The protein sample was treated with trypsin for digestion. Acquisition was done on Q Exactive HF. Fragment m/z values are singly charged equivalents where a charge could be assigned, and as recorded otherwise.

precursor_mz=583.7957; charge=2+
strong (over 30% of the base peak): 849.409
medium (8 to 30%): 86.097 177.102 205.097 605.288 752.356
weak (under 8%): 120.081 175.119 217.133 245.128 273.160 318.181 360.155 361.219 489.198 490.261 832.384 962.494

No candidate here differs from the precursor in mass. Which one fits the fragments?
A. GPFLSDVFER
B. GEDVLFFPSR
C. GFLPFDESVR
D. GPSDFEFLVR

Option C. Number of matched b and y ions: 2 for A, 1 for B, 9 for C and 1 for D.

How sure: high
Peak assignments: y1 (175.12), y3 (361.22), y4 (490.26), y5 (605.29), y6 (752.36), y7 (849.41), y8 (962.49), b2 (205.10), b3 (318.18), y7-NH3 (832.38), a2 (177.10), int(PF-CO) (217.13), int(PF) (245.13), int(PFD) (360.16), int(PFDE) (489.20), imm(L/I) (86.10), imm(F) (120.08)